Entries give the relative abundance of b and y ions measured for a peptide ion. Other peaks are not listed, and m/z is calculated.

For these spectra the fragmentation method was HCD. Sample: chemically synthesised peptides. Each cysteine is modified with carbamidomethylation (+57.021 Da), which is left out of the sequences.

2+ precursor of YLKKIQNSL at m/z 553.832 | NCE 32
132.102 [35] y1
219.134 [31] y2
277.155 [28] b2
415.758 [25] y7++
472.300 [20] y8++
488.285 [9] b8++
646.429 [14] b5
702.414 [28] y6
774.487 [18] b6
830.509 [100] y7
943.594 [19] y8

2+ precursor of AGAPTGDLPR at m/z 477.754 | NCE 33
129.066 [21] b2
175.119 [8] y1
200.103 [9] b3
272.172 [10] y2
297.156 [1] b4
329.680 [2] y6++
378.206 [100] y7++
385.256 [34] y3
398.203 [1] b5
413.725 [3] y8++
455.225 [1] b6
500.283 [6] y4
557.304 [61] y5
658.352 [86] y6
755.405 [73] y7
826.442 [3] y8
883.463 [5] y9

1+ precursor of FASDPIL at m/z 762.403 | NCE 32
219.113 [35] b2
245.186 [17] y2
306.145 [7] b3
342.239 [100] y3
421.172 [29] b4
457.266 [7] y4
518.225 [24] b5
631.309 [12] b6

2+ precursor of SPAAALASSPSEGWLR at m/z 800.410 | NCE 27
175.119 [4] y1
185.092 [7] b2
256.129 [19] b3
288.203 [4] y2
327.166 [32] b4
398.203 [47] b5
511.287 [36] b6
582.325 [29] b7
601.812 [3] y11++
669.357 [8] b8
756.389 [4] b9
756.894 [8] y15++
844.431 [58] y7
931.463 [40] y8
1018.495 [93] y9
1089.532 [100] y10
1202.616 [60] y11
1273.654 [38] y12
1344.691 [12] y13
1415.728 [9] y14

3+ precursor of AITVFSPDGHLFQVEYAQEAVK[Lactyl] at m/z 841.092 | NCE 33
110.071 [20] y1++
185.128 [100] b2
286.176 [72] b3
385.245 [13] b4
518.282 [25] y4
532.313 [7] b5
619.345 [17] b6
646.341 [11] y5
717.378 [21] y6
817.415 [11] y13++
845.925 [19] y14++
880.441 [49] y7
951.965 [56] y16++
995.481 [51] y17++
1009.484 [29] y8
1069.016 [42] y18++
1108.552 [41] y9
1118.550 [9] y19++
1138.589 [16] b11
1169.073 [22] y20++
1225.616 [45] y21++
1236.611 [29] y10
1383.679 [45] y11
1496.763 [37] y12

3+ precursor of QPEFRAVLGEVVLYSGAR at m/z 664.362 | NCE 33
175.119 [18] y1
226.119 [4] b2
303.178 [11] y3
390.210 [37] y4
553.273 [100] y5
666.357 [98] y6
765.425 [68] y7
818.962 [9] y15++
864.494 [18] y8
883.483 [16] y16++
932.010 [5] y17++
993.536 [5] y9
1050.558 [14] y10
1127.584 [5] b10
1163.642 [4] y11

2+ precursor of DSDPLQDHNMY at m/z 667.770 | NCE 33
182.081 [55] y1
203.066 [52] b2
313.122 [18] y2
318.093 [34] b3
415.146 [34] b4
427.165 [6] y3
509.227 [67] y8++
511.712 [1] b9++
528.230 [7] b5
564.224 [49] y4
566.740 [3] y9++
656.289 [4] b6
679.250 [34] y5
771.316 [4] b7
807.309 [42] y6
908.374 [7] b8
920.393 [37] y7
1017.446 [100] y8
1022.417 [19] b9
1132.473 [10] y9
1153.458 [4] b10

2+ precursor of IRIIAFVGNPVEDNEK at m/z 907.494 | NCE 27
147.113 [35] y1
270.192 [14] b2
276.155 [18] y2
383.277 [6] b3
390.198 [53] y3
492.803 [4] b9++
496.361 [18] b4
505.225 [37] y4
541.329 [6] b10++
567.398 [24] b5
634.268 [33] y5
714.466 [23] b6
813.535 [37] b7
830.389 [58] y7
834.441 [17] b15++
870.556 [17] b8
944.432 [10] y8
984.599 [100] b9
1001.453 [28] y9
1100.522 [14] y10
1180.720 [37] b11
1247.590 [12] y11
1309.763 [43] b12
1318.627 [10] y12
1424.790 [48] b13
1431.711 [9] y13
1538.833 [14] b14
1544.796 [8] y14
1667.875 [15] b15

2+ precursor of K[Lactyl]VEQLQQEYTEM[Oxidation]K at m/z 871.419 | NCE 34
147.113 [29] y1
294.148 [55] y2
300.192 [100] b2
423.191 [29] y3
429.234 [73] b3
524.238 [57] y4
557.293 [50] b4
670.377 [44] b5
687.302 [69] y5
816.344 [32] y6
944.403 [41] y7
1072.462 [47] y8
1185.546 [43] y9
1442.647 [51] y11

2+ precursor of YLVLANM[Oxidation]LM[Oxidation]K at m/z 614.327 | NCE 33
147.113 [9] y1
277.155 [100] b2
294.148 [9] y2
370.177 [2] y6++
376.223 [16] b3
407.232 [7] y3
426.720 [2] y7++
554.268 [3] y4
668.311 [13] y5
739.348 [36] y6
852.432 [40] y7
951.500 [30] y8
1064.584 [2] y9

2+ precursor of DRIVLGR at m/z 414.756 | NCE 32
175.119 [50] y1
232.140 [10] y2
272.135 [9] b2
345.224 [17] y3
357.243 [100] y6++
385.219 [12] b3
444.293 [28] y4
484.288 [12] b4
557.377 [39] y5
597.372 [12] b5
654.393 [10] b6